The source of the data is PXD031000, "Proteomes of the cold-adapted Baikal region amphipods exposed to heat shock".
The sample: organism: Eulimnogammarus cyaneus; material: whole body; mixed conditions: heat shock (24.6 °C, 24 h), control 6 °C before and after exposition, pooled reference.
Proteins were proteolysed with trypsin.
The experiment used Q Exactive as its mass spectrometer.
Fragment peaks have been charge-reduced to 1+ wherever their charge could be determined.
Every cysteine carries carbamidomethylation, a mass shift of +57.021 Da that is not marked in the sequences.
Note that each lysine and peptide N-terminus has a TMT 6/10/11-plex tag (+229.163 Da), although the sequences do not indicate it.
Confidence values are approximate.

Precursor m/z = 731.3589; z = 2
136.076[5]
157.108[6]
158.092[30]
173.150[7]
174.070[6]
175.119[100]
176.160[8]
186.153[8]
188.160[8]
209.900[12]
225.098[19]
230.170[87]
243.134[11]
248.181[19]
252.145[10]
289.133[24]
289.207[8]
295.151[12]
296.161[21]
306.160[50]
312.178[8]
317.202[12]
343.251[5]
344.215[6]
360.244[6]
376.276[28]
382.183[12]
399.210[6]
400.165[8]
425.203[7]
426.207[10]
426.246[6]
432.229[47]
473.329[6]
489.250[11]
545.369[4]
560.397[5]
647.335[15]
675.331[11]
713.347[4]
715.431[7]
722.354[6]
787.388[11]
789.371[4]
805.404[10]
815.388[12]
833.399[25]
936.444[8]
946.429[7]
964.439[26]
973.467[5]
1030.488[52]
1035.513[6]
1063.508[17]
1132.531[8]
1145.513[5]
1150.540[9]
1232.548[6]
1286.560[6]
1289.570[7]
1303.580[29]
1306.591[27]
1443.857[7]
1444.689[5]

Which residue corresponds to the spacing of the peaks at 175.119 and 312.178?
A gap of 137.059 fits histidine (H), residue mass 137.059.

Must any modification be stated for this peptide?
No, nothing to report.

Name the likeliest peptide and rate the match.
SDGWGTMVSHR
Estimated probability: 99%

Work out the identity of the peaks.
175.119 y(1); 312.178 y(2); 399.210 y(3); 787.388 y(7); 973.467 y(8); 1030.488 y(9); 1145.513 y(10); 317.202 b(1); 432.229 b(2); 489.250 b(3); 675.331 b(4); 833.399 b(6); 964.439 b(7); 1063.508 b(8); 1150.540 b(9); 157.108 y(1)-H2O; 158.092 y(1)-NH3; 295.151 y(2)-NH3; 382.183 y(3)-NH3; 306.160 y(5)-H2O^2+; 713.347 y(6)-NH3; 815.388 b(6)-H2O; 946.429 b(7)-H2O; 1132.531 b(9)-H2O; 289.207 a(1); 647.335 a(4); 805.404 a(6); 936.444 a(7); 1035.513 a(8); 722.354 precursor-H2O^2+; 225.098 SH internal; 230.170 whole tag

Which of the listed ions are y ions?
y1, y2, y3, y7, y8, y9 and y10.

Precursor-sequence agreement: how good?
The deviation from the calculated m/z of 731.3589 is -0.1 ppm.